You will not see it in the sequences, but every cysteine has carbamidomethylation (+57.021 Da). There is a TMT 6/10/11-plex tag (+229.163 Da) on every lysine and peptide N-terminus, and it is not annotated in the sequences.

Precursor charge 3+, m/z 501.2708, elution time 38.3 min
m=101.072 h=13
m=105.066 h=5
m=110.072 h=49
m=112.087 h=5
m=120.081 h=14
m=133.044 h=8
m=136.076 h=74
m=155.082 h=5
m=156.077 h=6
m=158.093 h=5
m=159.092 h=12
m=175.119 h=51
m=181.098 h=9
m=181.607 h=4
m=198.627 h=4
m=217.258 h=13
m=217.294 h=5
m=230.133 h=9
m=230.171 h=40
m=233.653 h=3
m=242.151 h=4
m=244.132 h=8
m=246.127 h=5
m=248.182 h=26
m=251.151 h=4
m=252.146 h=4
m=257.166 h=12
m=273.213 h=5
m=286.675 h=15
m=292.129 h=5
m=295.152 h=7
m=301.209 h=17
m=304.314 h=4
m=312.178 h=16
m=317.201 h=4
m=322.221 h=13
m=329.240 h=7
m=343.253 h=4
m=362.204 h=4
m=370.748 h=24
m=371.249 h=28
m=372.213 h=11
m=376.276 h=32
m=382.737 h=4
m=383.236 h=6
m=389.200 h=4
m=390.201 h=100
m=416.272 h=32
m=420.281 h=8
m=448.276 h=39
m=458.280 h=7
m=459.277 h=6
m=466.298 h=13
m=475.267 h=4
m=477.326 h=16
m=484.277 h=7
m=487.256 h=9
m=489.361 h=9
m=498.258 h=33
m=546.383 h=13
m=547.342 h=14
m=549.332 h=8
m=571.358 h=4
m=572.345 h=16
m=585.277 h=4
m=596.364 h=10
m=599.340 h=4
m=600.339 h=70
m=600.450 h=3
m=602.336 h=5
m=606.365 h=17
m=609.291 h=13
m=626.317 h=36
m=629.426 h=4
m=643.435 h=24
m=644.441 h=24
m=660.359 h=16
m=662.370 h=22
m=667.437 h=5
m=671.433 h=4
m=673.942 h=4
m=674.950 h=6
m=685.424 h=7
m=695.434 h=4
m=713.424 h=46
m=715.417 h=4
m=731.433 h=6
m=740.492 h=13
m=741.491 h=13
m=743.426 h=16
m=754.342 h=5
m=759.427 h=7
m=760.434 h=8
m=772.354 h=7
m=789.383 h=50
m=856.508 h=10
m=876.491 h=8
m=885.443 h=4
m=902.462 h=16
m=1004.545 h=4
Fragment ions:
175.119,y1 +R
312.178,y2 +H
498.258,y3 +W
626.317,y4 +Q
789.383,y5 +Y
902.462,y6 +L
390.201,b1 +C
487.256,b2 +P
600.339,b3 +L
713.424,b4 +L
876.491,b5 +Y
1004.545,b6 +Q
158.093,y1-NH3
295.152,y2-NH3
609.291,y4-NH3
772.354,y5-NH3
885.443,y6-NH3
362.204,a1
572.345,a3
685.424,a4
292.129,int. YQ
101.072,imm(Q)
110.072,imm(H)
112.087,imm(R-NH3)
133.044,imm(C(cam))
136.076,imm(Y)
159.092,imm(W)
230.171,cleaved tag
Best match: CPLLYQWHR
Match probability: 0.99
Modifications: only the fixed ones; Molecular formula: C67[13C]4H105N18[15N]O15S; Calculated mass: 1500.7863 Da; Intensity explained: 49%; Backbone bonds with an ion: 8 of 8; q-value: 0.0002; Precursor neutral mass: 1500.791 Da; Order taken from the database: none
Probable second peptide in the scan: SVPM[Oxidation]VPPGIK, 3+, precursor 500.31. Ions: y1 376.276, b2 416.272, y2 489.361, y3 546.383, y4 643.435, b4 660.359, y5 740.492, b5 759.427

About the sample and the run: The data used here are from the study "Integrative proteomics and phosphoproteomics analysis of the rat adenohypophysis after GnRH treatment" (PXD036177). The sample derives from Rattus norvegicus. Proteins were proteolysed with trypsin. Instrument and fragmentation method: Q Exactive HF, HCD.